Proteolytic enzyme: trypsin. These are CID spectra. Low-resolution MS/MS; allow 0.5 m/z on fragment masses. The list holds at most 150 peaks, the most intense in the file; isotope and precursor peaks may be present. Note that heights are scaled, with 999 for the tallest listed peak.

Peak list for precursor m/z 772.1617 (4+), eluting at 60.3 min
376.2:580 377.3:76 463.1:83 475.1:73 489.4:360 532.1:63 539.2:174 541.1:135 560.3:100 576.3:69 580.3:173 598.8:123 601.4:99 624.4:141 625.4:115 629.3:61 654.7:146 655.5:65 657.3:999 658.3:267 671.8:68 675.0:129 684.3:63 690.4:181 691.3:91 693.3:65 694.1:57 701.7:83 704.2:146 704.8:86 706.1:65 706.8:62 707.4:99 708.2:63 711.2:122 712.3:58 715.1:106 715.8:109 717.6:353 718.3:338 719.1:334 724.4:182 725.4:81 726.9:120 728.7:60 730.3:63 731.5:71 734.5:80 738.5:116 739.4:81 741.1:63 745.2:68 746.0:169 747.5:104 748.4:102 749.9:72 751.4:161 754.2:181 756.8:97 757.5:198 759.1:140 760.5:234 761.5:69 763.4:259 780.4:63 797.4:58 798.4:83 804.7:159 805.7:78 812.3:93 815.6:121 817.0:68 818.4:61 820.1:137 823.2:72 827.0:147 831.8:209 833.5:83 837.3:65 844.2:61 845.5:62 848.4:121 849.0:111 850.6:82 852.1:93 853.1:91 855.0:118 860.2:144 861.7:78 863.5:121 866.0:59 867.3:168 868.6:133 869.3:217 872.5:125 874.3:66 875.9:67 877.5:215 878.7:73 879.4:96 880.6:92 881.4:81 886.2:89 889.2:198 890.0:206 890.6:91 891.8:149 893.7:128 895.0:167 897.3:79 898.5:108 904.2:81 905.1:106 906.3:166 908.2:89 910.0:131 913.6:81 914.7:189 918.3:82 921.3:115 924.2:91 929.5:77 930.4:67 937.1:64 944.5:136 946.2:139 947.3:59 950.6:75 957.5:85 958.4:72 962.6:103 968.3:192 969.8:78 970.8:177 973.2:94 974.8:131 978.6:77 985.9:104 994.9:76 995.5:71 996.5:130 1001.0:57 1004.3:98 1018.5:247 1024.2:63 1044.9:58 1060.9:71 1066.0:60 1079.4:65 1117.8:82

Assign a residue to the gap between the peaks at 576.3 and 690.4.
Peak-to-peak difference 114.1; matches asparagine (N), residue mass 114.0.

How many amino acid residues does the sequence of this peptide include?
Number of residues: 24.

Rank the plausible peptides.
{"(tmt)-VQAEPPQTDIDLDPNADLAYNSLK(tmt)": "99%"}

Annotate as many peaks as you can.
376.2,y1
489.4,y2
576.3,y3
690.4,y4
718.3,y11^2+
946.2,y15^2+
657.3,b4
377.3,y1 M+1
658.3,b4 M+1
691.3,y4 M+1